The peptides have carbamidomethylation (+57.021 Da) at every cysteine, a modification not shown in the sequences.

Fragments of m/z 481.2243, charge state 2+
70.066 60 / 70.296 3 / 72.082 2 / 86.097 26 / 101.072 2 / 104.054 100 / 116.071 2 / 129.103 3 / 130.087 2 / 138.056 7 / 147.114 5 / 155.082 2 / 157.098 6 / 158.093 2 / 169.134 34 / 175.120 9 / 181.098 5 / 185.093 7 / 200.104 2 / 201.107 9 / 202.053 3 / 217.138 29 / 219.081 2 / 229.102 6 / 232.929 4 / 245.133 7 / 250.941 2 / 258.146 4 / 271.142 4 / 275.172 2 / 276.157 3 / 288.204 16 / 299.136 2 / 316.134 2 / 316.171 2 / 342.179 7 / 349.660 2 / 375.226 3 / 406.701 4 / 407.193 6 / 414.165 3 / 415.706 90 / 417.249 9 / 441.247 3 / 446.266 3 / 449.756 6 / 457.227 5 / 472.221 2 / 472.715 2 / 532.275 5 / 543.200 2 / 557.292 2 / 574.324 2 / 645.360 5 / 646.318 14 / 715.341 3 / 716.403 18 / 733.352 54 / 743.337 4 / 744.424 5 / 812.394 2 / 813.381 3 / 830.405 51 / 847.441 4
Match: MPSNDEIR
Match probability: 0.50
Also possible: MPSNDELR - 0.50
I/L variants: identical fragment masses.
Precursor neutral mass: 960.434 Da
Labelled peaks (best match): 70.07 [immonium P], 86.10 [immonium L/I], 104.05 [immonium M], 157.10 [int. PS-CO], 158.09 [y1-NH3], 175.12 [y1], 185.09 [int. PS], 201.11 [a2], 229.10 [b2], 288.20 [y2], 299.14 [int. PSN], 316.13 [b3], 406.70 [y7-H2O(2+)], 407.19 [y7-NH3(2+)], 414.17 [int. PSND], 415.71 [y7(2+)], 417.25 [y3], 472.22 [parent-H2O(2+)], 472.72 [parent-NH3(2+)], 532.28 [y4], 646.32 [y5], 715.34 [y6-H2O], 733.35 [y6], 812.39 [y7-H2O], 813.38 [y7-NH3], 830.41 [y7]

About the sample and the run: The enzyme used for digestion was trypsin. Analysis was carried out on Q Exactive.